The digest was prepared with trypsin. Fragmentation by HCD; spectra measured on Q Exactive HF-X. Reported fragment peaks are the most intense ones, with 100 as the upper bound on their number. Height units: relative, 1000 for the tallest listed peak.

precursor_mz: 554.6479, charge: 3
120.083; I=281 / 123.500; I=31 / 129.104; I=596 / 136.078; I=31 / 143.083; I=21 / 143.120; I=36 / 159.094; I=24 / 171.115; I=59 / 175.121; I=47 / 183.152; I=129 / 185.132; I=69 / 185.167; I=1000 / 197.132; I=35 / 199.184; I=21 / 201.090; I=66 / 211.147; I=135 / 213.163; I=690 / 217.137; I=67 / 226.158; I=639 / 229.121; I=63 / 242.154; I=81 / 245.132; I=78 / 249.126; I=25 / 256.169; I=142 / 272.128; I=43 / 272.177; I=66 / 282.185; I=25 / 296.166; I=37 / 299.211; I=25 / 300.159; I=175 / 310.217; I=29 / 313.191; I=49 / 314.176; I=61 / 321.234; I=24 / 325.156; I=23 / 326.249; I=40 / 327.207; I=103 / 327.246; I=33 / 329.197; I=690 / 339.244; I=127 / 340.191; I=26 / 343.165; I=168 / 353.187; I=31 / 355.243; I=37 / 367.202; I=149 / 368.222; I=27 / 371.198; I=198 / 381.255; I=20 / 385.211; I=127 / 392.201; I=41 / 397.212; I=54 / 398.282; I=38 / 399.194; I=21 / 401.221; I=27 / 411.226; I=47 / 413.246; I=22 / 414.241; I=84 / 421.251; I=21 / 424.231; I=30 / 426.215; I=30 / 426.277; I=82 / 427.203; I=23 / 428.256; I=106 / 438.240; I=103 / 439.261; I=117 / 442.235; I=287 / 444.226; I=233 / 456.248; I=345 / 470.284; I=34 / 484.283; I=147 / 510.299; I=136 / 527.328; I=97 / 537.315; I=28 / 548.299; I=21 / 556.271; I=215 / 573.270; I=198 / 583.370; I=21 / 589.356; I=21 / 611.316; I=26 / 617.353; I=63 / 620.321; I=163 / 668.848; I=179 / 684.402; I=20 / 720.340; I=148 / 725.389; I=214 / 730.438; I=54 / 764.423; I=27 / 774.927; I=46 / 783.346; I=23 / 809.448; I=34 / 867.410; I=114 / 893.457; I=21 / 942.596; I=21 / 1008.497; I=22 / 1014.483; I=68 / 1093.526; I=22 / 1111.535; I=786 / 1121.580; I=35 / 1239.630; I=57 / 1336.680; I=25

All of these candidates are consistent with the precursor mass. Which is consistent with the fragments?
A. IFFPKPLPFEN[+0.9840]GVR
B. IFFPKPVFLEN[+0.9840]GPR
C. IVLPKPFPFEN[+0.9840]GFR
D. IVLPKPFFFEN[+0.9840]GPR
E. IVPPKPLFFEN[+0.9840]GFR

Choose D, IVLPKPFFFEN[+0.9840]GPR.

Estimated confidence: 99%
Matched peaks: imm(F) at 120.083, y1+ at 175.121, int. LP-CO at 183.152, a2+ at 185.167, int. LP at 211.147, b2+ at 213.163, int. PF-CO at 217.137, int. PK at 226.158, int. PF at 245.132, y2+ at 272.177, int. VLP at 310.217, b3+ at 326.249, y3+ at 329.197, int. LPK at 339.244, int. PFF at 392.201, y4-H2O+ at 426.215, y4-NH3+ at 427.203, y4+ at 444.226, int. PKPF at 470.284, y9++ at 556.271, y5+ at 573.270, y10-H2O++ at 611.316, int. PKPFF at 617.353, y10++ at 620.321, y11++ at 668.848, y6+ at 720.340, y12++ at 725.389, int. PKPFFF at 764.423, y13++ at 774.927, int. PFFFEN[+0.9840] at 783.346, y7+ at 867.410, b8+ at 942.596, y8+ at 1014.483, y9-H2O+ at 1093.526, y9+ at 1111.535, y10+ at 1239.630, y11+ at 1336.680